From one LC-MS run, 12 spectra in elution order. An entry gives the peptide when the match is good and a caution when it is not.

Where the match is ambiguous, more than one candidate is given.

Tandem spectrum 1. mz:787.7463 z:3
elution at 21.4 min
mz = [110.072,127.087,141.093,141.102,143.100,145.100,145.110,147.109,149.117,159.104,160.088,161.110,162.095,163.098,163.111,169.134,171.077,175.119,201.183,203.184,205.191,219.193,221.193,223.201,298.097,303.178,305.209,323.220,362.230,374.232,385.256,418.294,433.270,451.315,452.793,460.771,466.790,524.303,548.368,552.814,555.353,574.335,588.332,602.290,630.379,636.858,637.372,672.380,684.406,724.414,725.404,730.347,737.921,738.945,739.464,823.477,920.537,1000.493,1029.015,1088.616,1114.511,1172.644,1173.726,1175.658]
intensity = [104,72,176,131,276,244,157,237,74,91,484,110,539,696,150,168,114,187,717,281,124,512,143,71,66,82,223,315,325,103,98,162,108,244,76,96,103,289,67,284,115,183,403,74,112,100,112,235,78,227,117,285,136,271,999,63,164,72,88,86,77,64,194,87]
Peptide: [iTRAQ8plex]-SPFEIISPPASPPEM[Oxidation]VGQR isolated at M+2
Estimated confidence: 25%
Competing matches: [iTRAQ8plex]-SPFEIISPPASP[Oxidation]PEMVGQR isolated at M+2 - 5%; [iTRAQ8plex]-SPFEIISPPASPP[Oxidation]EMVGQR isolated at M+2 - 5%
Peak annotations, assuming the first:
| m/z | ion |
|---|---|
| 175.119 | y_1 |
| 303.178 | y_2 |
| 1175.658 | b_8 |

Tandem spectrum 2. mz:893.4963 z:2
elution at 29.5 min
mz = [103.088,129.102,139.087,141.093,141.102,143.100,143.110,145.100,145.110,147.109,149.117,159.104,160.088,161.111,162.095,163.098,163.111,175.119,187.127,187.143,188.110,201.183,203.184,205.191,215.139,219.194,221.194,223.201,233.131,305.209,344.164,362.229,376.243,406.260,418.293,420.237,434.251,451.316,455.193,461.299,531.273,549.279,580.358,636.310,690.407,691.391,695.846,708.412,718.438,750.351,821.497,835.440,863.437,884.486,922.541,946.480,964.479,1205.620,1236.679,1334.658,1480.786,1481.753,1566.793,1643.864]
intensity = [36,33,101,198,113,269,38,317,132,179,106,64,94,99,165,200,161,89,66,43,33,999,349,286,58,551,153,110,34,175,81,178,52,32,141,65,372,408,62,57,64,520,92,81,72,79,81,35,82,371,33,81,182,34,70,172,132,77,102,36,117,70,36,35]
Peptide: [iTRAQ8plex]-EDSNLTLQEK[iTRAQ8plex] isolated at M+1
Estimated confidence: 99%
Competing matches: none found
Modifications: an iTRAQ 8-plex tag on the N-terminus and an iTRAQ 8-plex tag on K10; Theoretical neutral mass: 1783.9777 Da; Cleavages seen: 9 of 9; Species: Homo sapiens; Order not fixed by the main ion series: none
Peak annotations:
| m/z | ion |
|---|---|
| 305.209 | whole tag |
| 406.260 | a_1 |
| 434.251 | b_1 |
| 451.316 | y_1 |
| 531.273 | b_2-H2O |
| 549.279 | b_2 |
| 580.358 | y_2 |
| 636.310 | b_3 |
| 690.407 | y_3-H2O |
| 691.391 | y_3-NH3 |
| 708.412 | y_3 |
| 750.351 | b_4 |
| 821.497 | y_4 |
| 835.440 | a_5 |
| 863.437 | b_5 |
| 884.486 | p-NH3++ |
| 922.541 | y_5 |
| 946.480 | b_6-H2O |
| 964.479 | b_6 |
| 1205.620 | b_8 |
| 1236.679 | y_8 |
| 1334.658 | b_9 |

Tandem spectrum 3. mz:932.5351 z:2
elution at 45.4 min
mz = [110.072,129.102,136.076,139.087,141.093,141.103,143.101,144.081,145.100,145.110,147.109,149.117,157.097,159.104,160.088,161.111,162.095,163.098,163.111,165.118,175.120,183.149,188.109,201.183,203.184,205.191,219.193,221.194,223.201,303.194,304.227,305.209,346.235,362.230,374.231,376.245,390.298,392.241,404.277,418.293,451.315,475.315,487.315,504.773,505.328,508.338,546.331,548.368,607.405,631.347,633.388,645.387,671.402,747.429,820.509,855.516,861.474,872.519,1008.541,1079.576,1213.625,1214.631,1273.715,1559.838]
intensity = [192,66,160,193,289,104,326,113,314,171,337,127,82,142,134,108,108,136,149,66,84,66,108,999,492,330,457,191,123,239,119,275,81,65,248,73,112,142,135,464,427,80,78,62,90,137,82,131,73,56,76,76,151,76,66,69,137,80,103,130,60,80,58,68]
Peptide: [iTRAQ8plex]-LSQNNFALGYK[iTRAQ8plex] isolated at M+1
Estimated confidence: 99%
Competing matches: none found
Modifications: an iTRAQ 8-plex tag on the N-terminus and an iTRAQ 8-plex tag on K11; Theoretical neutral mass: 1862.0512 Da; Cleavages seen: 9 of 10; Species: Homo sapiens; Order not fixed by the main ion series: G9-Y10
Peak annotations:
| m/z | ion |
|---|---|
| 136.076 | immonium Y |
| 390.298 | a_1 |
| 418.293 | b_1 |
| 451.315 | y_1 |
| 487.315 | b_2-H2O |
| 505.328 | b_2 |
| 633.388 | b_3 |
| 671.402 | y_3 |
| 747.429 | b_4 |
| 855.516 | y_5 |
| 861.474 | b_5 |
| 1008.541 | b_6 |
| 1079.576 | b_7 |

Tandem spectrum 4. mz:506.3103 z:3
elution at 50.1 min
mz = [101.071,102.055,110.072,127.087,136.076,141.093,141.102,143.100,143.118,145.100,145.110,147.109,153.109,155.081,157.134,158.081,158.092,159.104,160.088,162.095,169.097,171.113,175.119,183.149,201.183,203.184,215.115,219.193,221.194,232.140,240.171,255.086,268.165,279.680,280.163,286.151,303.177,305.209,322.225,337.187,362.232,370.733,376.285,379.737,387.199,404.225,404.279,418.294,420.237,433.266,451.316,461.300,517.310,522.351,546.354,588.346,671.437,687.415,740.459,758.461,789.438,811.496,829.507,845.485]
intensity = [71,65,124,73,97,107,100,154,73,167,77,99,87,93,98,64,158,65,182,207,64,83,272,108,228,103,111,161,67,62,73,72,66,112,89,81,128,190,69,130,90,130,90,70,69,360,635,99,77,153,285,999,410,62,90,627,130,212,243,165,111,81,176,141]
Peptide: [iTRAQ8plex]-VGPISAVAITAGR isolated at M+1
Estimated confidence: 99%
Competing matches: none found
Modifications: an iTRAQ 8-plex tag on the N-terminus; Theoretical neutral mass: 1514.9087 Da; Cleavages seen: 11 of 12; Species: Homo sapiens; Order not fixed by the main ion series: P3-I4
Peak annotations:
| m/z | ion |
|---|---|
| 127.087 | internal-GP-CO |
| 143.118 | internal-AV-CO |
| 155.081 | internal-GP |
| 158.092 | y_1-NH3 |
| 171.113 | internal-AV |
| 175.119 | y_1 |
| 215.115 | y_2-NH3 |
| 232.140 | y_2 |
| 268.165 | internal-GPI |
| 286.151 | y_3-NH3 |
| 303.177 | y_3 |
| 376.285 | a_1 |
| 387.199 | y_4-NH3 |
| 404.225 | y_4 |
| 404.279 | b_1 |
| 461.300 | b_2 |
| 517.310 | y_5 |
| 588.346 | y_6 |
| 671.437 | b_4 |
| 687.415 | y_7 |
| 740.459 | b_5-H2O |
| 758.461 | b_5 |
| 811.496 | b_6-H2O |
| 829.507 | b_6 |
| 845.485 | y_9 |

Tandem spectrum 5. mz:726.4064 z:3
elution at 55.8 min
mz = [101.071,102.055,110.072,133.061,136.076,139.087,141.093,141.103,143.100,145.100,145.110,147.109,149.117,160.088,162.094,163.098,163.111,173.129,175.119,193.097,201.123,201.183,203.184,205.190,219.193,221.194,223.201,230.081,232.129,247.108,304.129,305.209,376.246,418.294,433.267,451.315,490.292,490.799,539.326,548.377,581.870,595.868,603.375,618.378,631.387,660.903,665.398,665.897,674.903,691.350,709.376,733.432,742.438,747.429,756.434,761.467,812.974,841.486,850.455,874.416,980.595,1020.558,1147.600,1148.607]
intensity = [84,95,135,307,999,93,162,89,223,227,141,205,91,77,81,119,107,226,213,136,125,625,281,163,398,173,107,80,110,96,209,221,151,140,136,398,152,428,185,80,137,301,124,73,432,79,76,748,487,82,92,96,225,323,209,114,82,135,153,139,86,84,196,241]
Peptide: [iTRAQ8plex]-K[iTRAQ8plex]NEPLASYLGYTVN
Estimated confidence: 99%
Competing matches: none found
Modifications: an iTRAQ 8-plex tag on the N-terminus and an iTRAQ 8-plex tag on K1; Theoretical neutral mass: 2176.1989 Da; Cleavages seen: 10 of 13; Species: Homo sapiens; Order not fixed by the main ion series: K1-E3, Y11-T12
Peak annotations:
| m/z | ion |
|---|---|
| 102.055 | immonium E |
| 133.061 | y_1 |
| 136.076 | immonium Y |
| 232.129 | y_2 |
| 305.209 | whole tag |
| 490.799 | b_3++ |
| 539.326 | b_4++ |
| 595.868 | b_5++ |
| 631.387 | b_6++ |
| 665.897 | b_7-H2O++ |
| 674.903 | b_7++ |
| 747.429 | b_8-H2O++ |
| 756.434 | b_8++ |
| 812.974 | b_9++ |
| 841.486 | b_10++ |
| 980.595 | b_3 |

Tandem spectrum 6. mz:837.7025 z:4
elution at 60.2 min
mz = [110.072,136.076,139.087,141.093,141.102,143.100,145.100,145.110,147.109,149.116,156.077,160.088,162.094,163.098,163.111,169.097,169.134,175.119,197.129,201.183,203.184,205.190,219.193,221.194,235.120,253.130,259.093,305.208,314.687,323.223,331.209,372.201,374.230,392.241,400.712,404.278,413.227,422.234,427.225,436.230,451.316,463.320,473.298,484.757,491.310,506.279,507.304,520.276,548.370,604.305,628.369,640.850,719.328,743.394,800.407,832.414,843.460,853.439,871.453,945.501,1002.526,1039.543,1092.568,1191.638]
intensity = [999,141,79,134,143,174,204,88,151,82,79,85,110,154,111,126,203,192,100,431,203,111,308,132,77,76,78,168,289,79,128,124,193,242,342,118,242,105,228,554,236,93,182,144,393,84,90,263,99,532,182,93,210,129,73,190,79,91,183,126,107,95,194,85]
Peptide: [iTRAQ8plex]-SVHN[Deamidated]GAPAPVSGEK[iTRAQ8plex]DVVFLLDGSEGVR isolated at M+2
Estimated confidence: 90%
Competing matches: none found
Modifications: an iTRAQ 8-plex tag on the N-terminus, deamidation on N4 and an iTRAQ 8-plex tag on K14; Theoretical neutral mass: 3344.7826 Da; Cleavages seen: 16 of 26; Species: Homo sapiens; Order not fixed by the main ion series: P9-V16, G22-E24, G25-V26
Peak annotations:
| m/z | ion |
|---|---|
| 110.072 | immonium H |
| 141.102 | internal-AP-CO |
| 169.097 | internal-AP |
| 169.134 | internal-PV-CO |
| 175.119 | y_1 |
| 197.129 | internal-PV |
| 314.687 | b_3++ |
| 331.209 | y_3 |
| 372.201 | b_4++ |
| 392.241 | b_1 |
| 400.712 | b_5++ |
| 427.225 | b_6-H2O++ |
| 436.230 | b_6++ |
| 463.320 | a_2 |
| 473.298 | b_2-H2O |
| 484.757 | b_7++ |
| 491.310 | b_2 |
| 520.276 | b_8++ |
| 604.305 | y_6 |
| 628.369 | b_3 |
| 719.328 | y_7 |
| 743.394 | b_4 |
| 800.407 | b_5 |
| 832.414 | y_8 |
| 843.460 | a_6 |
| 853.439 | b_6-H2O |
| 871.453 | b_6 |
| 945.501 | y_9 |
| 1039.543 | b_8 |
| 1092.568 | y_10 |
| 1191.638 | y_11 |

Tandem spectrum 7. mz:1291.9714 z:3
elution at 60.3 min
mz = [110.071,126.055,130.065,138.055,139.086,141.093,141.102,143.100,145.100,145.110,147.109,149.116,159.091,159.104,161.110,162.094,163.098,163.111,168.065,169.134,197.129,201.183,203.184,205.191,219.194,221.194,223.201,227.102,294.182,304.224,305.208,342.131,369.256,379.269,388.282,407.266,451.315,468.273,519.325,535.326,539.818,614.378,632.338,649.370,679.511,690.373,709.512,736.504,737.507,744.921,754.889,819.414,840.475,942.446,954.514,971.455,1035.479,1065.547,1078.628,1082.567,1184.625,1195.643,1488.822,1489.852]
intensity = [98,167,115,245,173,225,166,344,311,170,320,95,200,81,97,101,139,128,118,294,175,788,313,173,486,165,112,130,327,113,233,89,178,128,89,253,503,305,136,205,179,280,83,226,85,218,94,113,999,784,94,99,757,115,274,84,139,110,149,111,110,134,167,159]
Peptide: [iTRAQ8plex]-K[iTRAQ8plex]PEDWDEEMDGEWEPPVIQNPEYK[iTRAQ8plex] isolated at M+1
Estimated confidence: 99%
Competing matches: none found
Modifications: an iTRAQ 8-plex tag on the N-terminus, an iTRAQ 8-plex tag on K1 and an iTRAQ 8-plex tag on K24; Theoretical neutral mass: 3871.9019 Da; Cleavages seen: 14 of 23; Species: Homo sapiens; Order not fixed by the main ion series: P2-D4, W5-D6, M9-D10, G11-E12, W13-E14, P15-V17, P21-E22
Peak annotations:
| m/z | ion |
|---|---|
| 159.091 | immonium W |
| 294.182 | internal-PPV |
| 305.208 | whole tag |
| 369.256 | b_1++ |
| 407.266 | internal-PPVI |
| 451.315 | y_1 |
| 539.818 | b_4++ |
| 614.378 | y_2 |
| 690.373 | b_6++ |
| 709.512 | a_1 |
| 737.507 | b_1 |
| 744.921 | y_10++ |
| 754.889 | b_7++ |
| 819.414 | b_8++ |
| 840.475 | y_4 |
| 942.446 | b_10++ |
| 954.514 | y_5 |
| 1035.479 | b_12++ |
| 1065.547 | y_6-NH3 |
| 1078.628 | b_4 |
| 1082.567 | y_6 |
| 1195.643 | y_7 |
| 1488.822 | y_10 |

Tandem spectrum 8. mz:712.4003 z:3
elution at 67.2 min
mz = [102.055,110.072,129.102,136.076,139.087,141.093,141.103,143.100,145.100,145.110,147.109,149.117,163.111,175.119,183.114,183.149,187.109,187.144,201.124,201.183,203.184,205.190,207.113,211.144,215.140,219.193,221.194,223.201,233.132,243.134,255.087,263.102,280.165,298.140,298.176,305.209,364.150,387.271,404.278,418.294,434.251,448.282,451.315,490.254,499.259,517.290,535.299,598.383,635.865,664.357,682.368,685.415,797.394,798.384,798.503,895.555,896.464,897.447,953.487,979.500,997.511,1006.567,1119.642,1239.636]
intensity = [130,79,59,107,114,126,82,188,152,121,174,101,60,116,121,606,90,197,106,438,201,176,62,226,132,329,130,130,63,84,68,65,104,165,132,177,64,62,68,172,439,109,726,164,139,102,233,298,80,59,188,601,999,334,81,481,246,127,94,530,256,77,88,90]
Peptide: [iTRAQ8plex]-ETFDVTLEPLSFK[iTRAQ8plex] isolated at M+1
Estimated confidence: 99%
Competing matches: none found
Modifications: an iTRAQ 8-plex tag on the N-terminus and an iTRAQ 8-plex tag on K13; Theoretical neutral mass: 2133.1819 Da; Cleavages seen: 11 of 12; Species: Homo sapiens; Order not fixed by the main ion series: L7-E8
Peak annotations:
| m/z | ion |
|---|---|
| 102.055 | immonium E |
| 183.114 | internal-VT-H2O |
| 183.149 | internal-PL-CO |
| 187.144 | internal-TL-CO |
| 201.124 | internal-VT |
| 211.144 | internal-PL |
| 215.140 | internal-TL |
| 243.134 | internal-LE |
| 263.102 | internal-FD |
| 280.165 | internal-PLS-H2O |
| 298.176 | internal-PLS |
| 305.209 | whole tag |
| 364.150 | internal-TFD |
| 434.251 | b_1 |
| 448.282 | y_5++ |
| 451.315 | y_1 |
| 517.290 | b_2-H2O |
| 535.299 | b_2 |
| 598.383 | y_2 |
| 664.357 | b_3-H2O |
| 682.368 | b_3 |
| 685.415 | y_3 |
| 797.394 | b_4 |
| 798.503 | y_4 |
| 895.555 | y_5 |
| 896.464 | b_5 |
| 979.500 | b_6-H2O |
| 997.511 | b_6 |
| 1239.636 | b_8 |

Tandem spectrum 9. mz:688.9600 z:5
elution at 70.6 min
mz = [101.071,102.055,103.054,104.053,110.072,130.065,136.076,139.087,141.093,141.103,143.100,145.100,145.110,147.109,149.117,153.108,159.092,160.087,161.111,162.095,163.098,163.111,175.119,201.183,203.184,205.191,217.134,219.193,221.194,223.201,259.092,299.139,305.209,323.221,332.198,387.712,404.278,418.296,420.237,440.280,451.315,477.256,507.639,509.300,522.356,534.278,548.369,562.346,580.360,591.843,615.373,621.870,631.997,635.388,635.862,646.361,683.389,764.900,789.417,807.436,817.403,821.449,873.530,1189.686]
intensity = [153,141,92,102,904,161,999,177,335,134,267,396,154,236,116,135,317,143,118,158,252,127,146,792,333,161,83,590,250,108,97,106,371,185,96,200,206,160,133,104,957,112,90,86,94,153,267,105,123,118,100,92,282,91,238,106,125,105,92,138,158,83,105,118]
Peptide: [iTRAQ8plex]-GDGPWYYYETIDK[iTRAQ8plex]ELIDHSPK[iTRAQ8plex] isolated at M+2
Estimated confidence: 45%
Competing matches: none found
Peak annotations:
| m/z | ion |
|---|---|
| 102.055 | immonium E |
| 110.072 | immonium H |
| 136.076 | immonium Y |
| 159.092 | immonium W |
| 305.209 | whole tag |
| 451.315 | y_1 |
| 477.256 | b_2 |
| 534.278 | b_3 |
| 548.369 | y_2 |
| 635.388 | y_3 |
| 789.417 | a_5 |
| 817.403 | b_5 |

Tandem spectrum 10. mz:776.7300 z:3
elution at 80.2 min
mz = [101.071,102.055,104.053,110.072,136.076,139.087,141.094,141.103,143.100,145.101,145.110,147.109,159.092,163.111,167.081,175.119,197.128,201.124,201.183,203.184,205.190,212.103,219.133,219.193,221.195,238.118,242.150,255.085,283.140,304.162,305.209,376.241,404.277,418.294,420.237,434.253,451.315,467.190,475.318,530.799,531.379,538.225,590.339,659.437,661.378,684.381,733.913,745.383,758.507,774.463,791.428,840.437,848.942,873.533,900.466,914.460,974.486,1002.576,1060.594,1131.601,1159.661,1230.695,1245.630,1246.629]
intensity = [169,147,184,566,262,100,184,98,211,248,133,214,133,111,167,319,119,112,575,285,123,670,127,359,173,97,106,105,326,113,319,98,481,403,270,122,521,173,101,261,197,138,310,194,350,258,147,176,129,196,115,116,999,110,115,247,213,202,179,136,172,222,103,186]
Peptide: [iTRAQ8plex]-VADALTNAVAHVDDMPNALS
Estimated confidence: 99%
Competing matches: none found
Modifications: an iTRAQ 8-plex tag on the N-terminus; Theoretical neutral mass: 2327.1734 Da; Cleavages seen: 14 of 19; Species: Homo sapiens; Order not fixed by the main ion series: T6-A8, P16-A18, L19-S20
Peak annotations:
| m/z | ion |
|---|---|
| 104.053 | immonium M |
| 110.072 | immonium H |
| 201.124 | y_2-H2O |
| 219.133 | y_2 |
| 242.150 | internal-AVA |
| 283.140 | internal-PNA |
| 305.209 | whole tag |
| 404.277 | b_1 |
| 467.190 | internal-HVDD |
| 475.318 | b_2 |
| 590.339 | b_3 |
| 661.378 | b_4 |
| 684.381 | b_11++ |
| 733.913 | b_12++ |
| 774.463 | b_5 |
| 791.428 | b_13++ |
| 840.437 | b_14-NH3++ |
| 848.942 | b_14++ |
| 914.460 | b_15++ |
| 1060.594 | b_8 |
| 1159.661 | b_9 |
| 1230.695 | b_10 |

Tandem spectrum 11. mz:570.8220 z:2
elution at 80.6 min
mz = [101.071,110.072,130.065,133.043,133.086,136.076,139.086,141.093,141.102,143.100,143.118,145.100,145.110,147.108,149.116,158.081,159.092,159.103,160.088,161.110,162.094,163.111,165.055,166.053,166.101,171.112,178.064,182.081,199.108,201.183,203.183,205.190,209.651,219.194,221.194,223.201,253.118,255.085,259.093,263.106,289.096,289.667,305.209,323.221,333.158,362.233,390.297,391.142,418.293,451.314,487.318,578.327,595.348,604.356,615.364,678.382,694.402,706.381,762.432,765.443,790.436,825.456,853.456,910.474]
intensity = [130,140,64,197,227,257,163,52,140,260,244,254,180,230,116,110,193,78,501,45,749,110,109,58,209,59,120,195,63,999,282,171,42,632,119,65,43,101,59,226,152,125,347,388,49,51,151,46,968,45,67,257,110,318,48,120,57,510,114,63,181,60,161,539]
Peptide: [iTRAQ8plex]-IC[Carbamidomethyl]QFGIV
Estimated confidence: 90%
Competing matches: none found
Modifications: an iTRAQ 8-plex tag on the N-terminus and carbamidomethylation on C2; Theoretical neutral mass: 1139.6316 Da; Cleavages seen: 5 of 6; Species: Homo sapiens; Order not fixed by the main ion series: I6-V7
Peak annotations:
| m/z | ion |
|---|---|
| 101.071 | immonium Q |
| 133.043 | immonium C(cam) |
| 333.158 | internal-QFG |
| 390.297 | a_1 |
| 418.293 | b_1 |
| 578.327 | b_2 |
| 678.382 | a_3 |
| 706.381 | b_3 |
| 825.456 | a_4 |
| 853.456 | b_4 |
| 910.474 | b_5 |

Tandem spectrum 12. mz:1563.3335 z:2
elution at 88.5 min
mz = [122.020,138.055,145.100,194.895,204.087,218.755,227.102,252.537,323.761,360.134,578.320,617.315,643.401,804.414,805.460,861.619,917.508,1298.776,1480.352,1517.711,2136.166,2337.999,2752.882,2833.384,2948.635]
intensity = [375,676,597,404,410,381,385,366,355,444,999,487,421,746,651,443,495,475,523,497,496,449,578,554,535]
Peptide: [iTRAQ8plex]-WSPELPVC[Carbamidomethyl]APIIC[Carbamidomethyl]PPPSIPTFATLR isolated at M+2
Estimated confidence: 60%
Competing matches: none found
Peak annotations:
| m/z | ion |
|---|---|
| 578.320 | b_2 |
| 804.414 | b_4 |
| 805.460 | y_7 |
| 917.508 | b_5 |

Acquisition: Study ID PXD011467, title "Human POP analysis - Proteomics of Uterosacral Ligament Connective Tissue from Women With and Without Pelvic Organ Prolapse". The sample was taken from Homo sapiens. The sample: material: uterosacral ligament connective tissue. Protease: trypsin. Recorded on Q Exactive.